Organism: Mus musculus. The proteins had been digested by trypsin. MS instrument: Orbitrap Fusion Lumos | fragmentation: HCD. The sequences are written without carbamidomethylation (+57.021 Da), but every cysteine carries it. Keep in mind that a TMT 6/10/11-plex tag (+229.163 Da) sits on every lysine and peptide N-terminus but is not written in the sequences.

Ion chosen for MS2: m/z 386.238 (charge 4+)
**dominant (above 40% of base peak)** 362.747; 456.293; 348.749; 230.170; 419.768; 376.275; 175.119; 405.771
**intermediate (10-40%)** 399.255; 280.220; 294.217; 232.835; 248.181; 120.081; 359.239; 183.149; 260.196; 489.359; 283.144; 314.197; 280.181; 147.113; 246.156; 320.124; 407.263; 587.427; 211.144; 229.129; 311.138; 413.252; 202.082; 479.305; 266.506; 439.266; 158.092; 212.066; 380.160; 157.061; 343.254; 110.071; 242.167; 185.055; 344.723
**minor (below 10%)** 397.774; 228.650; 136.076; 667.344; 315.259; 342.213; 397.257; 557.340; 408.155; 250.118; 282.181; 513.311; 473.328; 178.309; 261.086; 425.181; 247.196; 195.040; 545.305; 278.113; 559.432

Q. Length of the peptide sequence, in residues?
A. The peptide is 9 residues long.

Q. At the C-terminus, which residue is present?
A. The residue is arginine (R).

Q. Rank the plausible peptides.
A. KHNFTPLAR
P(correct): 0.99

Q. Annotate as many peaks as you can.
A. b2^2+ (362.747), y4 (456.293), cleaved tag (230.170), b3^2+ (419.768), y1 (175.119), b1^2+ (294.217), immonium F (120.081), y3 (359.239), b3^3+ (280.181), y2 (246.156), b1 (587.427), y2-17 (229.129), y4-17 (439.266), y1-17 (158.092), immonium H (110.071), b2^3+ (242.167), y4^2+ (228.650), y3-17 (342.213), y5 (557.340), PLA internal (282.181), a1 (559.432)